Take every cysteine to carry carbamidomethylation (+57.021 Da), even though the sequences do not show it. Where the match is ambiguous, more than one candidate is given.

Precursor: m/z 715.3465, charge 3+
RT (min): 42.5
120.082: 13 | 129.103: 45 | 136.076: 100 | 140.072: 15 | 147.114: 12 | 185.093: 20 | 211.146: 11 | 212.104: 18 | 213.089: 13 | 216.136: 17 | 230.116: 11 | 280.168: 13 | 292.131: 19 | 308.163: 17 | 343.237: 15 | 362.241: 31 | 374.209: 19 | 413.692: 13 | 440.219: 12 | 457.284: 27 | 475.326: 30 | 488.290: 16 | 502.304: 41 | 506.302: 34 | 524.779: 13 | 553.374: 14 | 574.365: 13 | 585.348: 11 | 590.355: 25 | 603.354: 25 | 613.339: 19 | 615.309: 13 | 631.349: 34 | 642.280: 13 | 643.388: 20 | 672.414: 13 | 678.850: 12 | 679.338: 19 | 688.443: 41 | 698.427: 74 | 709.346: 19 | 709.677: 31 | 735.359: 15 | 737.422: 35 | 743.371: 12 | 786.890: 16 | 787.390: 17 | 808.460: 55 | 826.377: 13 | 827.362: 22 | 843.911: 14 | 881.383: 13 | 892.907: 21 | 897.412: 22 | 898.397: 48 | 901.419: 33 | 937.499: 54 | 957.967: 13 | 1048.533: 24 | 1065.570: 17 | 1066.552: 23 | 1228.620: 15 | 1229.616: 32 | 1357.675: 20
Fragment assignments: 120.08 = immonium F, 129.10 = y1-H2O, 136.08 = immonium Y, 147.11 = y1, 212.10 = b2-H2O, 213.09 = b2-NH3, 216.14 = int(SK), 230.12 = b2, 292.13 = int(GAY), 362.24 = y3, 440.22 = b4-H2O, 475.33 = y4, 524.78 = y9-H2O 2+, 590.36 = y5, 615.31 = y10 2+, 642.28 = b6-NH3, 679.34 = y12 2+, 709.35 = precursor-H2O 3+, 709.68 = precursor-NH3 3+, 737.42 = y6, 743.37 = y13 2+, 786.89 = y14 2+, 787.39 = y14 2+ isotope, 808.46 = y7, 826.38 = b8-H2O, 827.36 = b8-NH3, 843.91 = y15 2+, 892.91 = y16-NH3 2+, 897.41 = b9-H2O, 898.40 = b9-NH3, 901.42 = y16 2+, 937.50 = y8, 957.97 = y17 2+, 1048.53 = y9-H2O, 1066.55 = y9, 1229.62 = y10, 1357.68 = y12
Ranked matches:
- QTIDNSQGAYQ(+0.98)EAFDISKK [confident, 99%]
Modified residues: deamidation on Q11 | Molecular formula: C92H142N24O35 | Monoisotopic mass: 2143.0069 Da | Precursor error: +5.0 ppm | Matched intensity: 62% | Bonds covered: 15 of 18 | Protein: 14-3-3 protein theta (YWHAQ, P27348) | Location: 140-158 | Organism: Homo sapiens

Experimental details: The origin of the sample is Homo sapiens. Digested with trypsin. Tandem mass spectra were obtained by HCD.